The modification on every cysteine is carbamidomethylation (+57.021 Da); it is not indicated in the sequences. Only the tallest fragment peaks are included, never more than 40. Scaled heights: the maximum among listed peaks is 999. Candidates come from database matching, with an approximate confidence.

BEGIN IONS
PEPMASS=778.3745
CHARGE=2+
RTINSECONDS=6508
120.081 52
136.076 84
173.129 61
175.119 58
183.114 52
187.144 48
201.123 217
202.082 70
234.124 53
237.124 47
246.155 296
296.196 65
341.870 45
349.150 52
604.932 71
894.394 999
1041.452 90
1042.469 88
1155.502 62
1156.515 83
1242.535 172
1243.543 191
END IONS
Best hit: VTISNFPGSEYDAR
Probability correct: 99%
Mods: none | Elemental formula: C68H102N18O24 | Precursor mass error: +1.9 ppm | Intensity explained: 88% | Bonds covered: 7 of 13 | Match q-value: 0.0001
Peak assignments:
m/z 120.081: imm(F)
m/z 136.076: imm(Y)
m/z 173.129: a2
m/z 175.119: y1
m/z 183.114: b2-H2O
m/z 201.123: b2
m/z 202.082: SN internal
m/z 246.155: y2
m/z 296.196: b3-H2O
m/z 349.150: SNF internal
m/z 894.394: y8
m/z 1041.452: y9
m/z 1155.502: y10
m/z 1156.515: y10 iso1
m/z 1242.535: y11
m/z 1243.543: y11 iso1

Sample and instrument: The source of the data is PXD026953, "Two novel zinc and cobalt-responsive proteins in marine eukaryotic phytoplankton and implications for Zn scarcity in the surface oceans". Conditions of this sample: organism: Thalassiosira pseudonana; strain: CCMP1335; material: whole cells; treatment: zinc added (no cobalt); time: log phase; medium: EDTA-buffered trace metal seawater medium. Proteolysis: trypsin. Instrument = Q Exactive.